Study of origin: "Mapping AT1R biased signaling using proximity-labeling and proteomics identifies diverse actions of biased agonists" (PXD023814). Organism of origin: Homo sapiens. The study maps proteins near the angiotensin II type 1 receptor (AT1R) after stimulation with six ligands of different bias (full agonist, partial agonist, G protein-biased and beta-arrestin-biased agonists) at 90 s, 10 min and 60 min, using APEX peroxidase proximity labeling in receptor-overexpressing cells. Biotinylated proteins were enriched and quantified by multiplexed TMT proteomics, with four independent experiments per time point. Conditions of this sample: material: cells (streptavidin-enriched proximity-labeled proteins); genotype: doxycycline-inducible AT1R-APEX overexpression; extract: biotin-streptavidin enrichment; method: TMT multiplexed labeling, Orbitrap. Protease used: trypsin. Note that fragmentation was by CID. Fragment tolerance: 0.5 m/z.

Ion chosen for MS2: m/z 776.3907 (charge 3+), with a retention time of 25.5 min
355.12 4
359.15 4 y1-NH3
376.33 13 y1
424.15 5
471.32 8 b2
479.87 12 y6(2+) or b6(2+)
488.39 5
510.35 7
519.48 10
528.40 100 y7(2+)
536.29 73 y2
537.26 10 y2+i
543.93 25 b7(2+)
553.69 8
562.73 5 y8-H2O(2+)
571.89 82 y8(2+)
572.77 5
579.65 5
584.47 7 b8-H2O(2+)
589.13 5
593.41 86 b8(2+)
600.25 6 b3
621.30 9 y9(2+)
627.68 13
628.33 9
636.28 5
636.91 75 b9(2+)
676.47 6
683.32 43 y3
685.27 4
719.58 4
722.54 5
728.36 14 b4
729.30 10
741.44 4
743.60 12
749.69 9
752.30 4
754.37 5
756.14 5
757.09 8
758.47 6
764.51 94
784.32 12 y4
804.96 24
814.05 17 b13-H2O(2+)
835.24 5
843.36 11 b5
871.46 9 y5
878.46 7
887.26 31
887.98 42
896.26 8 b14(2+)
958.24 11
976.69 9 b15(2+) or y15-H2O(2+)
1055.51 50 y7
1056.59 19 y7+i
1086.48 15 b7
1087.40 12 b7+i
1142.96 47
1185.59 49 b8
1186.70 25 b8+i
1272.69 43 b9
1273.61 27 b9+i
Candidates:
* [+229.1629]-QLEQDDQVSPSSTFC[+57.0215]K[+229.1629], 99%
Modified residues: a TMT 6/10/11-plex tag on the N-terminus, carbamidomethylation on C15 and a TMT 6/10/11-plex tag on K16 | Monoisotopic mass: 2326.1517 Da | Mass error: -0.6 ppm | Share of listed intensity explained: 67% | Bond coverage: 12 of 15 | Protein: Beta-arrestin-2 (ARRB2, P32121) | Precursor neutral mass: 2326.150 Da | Peptide ends: one end was not made by the enzyme